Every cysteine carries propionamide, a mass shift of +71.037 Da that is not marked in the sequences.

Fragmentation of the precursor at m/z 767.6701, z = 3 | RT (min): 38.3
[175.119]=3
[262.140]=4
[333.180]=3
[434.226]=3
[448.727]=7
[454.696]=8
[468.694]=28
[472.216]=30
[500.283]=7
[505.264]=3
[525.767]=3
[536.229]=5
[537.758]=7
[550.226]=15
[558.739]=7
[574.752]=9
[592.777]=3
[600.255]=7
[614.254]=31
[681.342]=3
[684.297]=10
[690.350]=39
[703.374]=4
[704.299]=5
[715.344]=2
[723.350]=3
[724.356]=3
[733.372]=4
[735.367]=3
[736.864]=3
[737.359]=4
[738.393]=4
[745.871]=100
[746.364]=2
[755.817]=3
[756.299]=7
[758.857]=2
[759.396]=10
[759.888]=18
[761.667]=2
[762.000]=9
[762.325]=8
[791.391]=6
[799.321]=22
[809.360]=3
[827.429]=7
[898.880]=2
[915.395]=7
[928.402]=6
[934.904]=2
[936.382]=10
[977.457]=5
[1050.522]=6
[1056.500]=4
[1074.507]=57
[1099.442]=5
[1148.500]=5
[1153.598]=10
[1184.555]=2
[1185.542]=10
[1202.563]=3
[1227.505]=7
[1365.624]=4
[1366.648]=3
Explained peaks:
y2 262.140
y3 333.180
y4 434.226
b8++ 468.694
b4 472.216
y5 505.264
y11++ 537.758
b9++ 550.226
y12-H2O++ 592.777
b10++ 614.254
b6 684.297
b13++ 755.817
internal PDDHYQ 756.299
prec-H2O+++ 761.667
prec-NH3+++ 762.000
y8 791.391
b7 799.321
y15++ 809.360
b16++ 898.880
y17++ 915.395
b8 936.382
y10 977.457
y11-H2O 1056.500
y11 1074.507
b9 1099.442
y12-H2O 1184.555
y12-NH3 1185.542
y12 1202.563
b10 1227.505
y13 1365.624
Best hit: READPDDHYQPGEGTQATADK
Conf.: 0.99
Modified residues: none
Elemental formula: C94H141N29O39
Theoretical neutral mass: 2299.9941 Da
Source protein: Inositol 1,4,5-trisphosphate-gated calcium channel ITPR1 (ITPR1, Q14643)
Position in protein: 1940-1960
Taxon: Homo sapiens
Observed mass: 2299.988 Da
Order not fixed by the main ion series: R1-D4, P5-D6, G12-E13, G14-Q16, D20-K21

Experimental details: Sample from Homo sapiens. Digestion of the proteins employed trypsin. For these measurements the instrument was Q Exactive HF and fragmentation was done by HCD.